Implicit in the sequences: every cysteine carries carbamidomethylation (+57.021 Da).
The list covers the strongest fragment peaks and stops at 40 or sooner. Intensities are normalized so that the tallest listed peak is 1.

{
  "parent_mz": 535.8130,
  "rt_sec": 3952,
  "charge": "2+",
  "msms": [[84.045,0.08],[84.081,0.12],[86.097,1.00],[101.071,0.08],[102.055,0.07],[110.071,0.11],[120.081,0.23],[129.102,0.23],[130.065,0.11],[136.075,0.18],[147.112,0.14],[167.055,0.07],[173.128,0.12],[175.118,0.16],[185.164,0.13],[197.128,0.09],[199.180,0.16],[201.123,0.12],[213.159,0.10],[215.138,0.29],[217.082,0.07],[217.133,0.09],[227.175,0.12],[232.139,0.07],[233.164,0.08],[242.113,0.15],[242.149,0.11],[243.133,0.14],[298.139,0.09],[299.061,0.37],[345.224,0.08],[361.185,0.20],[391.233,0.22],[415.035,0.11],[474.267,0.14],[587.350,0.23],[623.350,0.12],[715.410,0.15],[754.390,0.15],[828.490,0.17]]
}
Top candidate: EILQIELGR [firm]
PTMs: none
Calculated mass: 1069.6132 Da
Precursor mass error: -1.6 ppm
Explained intensity: 41%
Backbone bonds with an ion: 7 of 8
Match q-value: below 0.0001
Protein: Ryanodine receptor (A0A7M7T6K6)
Position in protein: 1732-1740
Taxon: Nasonia vitripennis
Precursor neutral mass: 1069.611 Da
Order not shown by the fragments: E1-I2
Annotated peaks: Imm-E-H2O at 84.045 | Imm-L/I at 86.097 | Imm-Q at 101.071 | a1 at 102.055 | y1 at 175.118 | a2 at 215.138 | y2 at 232.139 | b2 at 243.133 | y3 at 345.224 | y4 at 474.267 | y5 at 587.350 | y6 at 715.410 | y7 at 828.490

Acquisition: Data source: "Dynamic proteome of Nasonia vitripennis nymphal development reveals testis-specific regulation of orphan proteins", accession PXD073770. The sample is from Nasonia vitripennis. Proteins were digested with trypsin. Instrument = Q Exactive HF.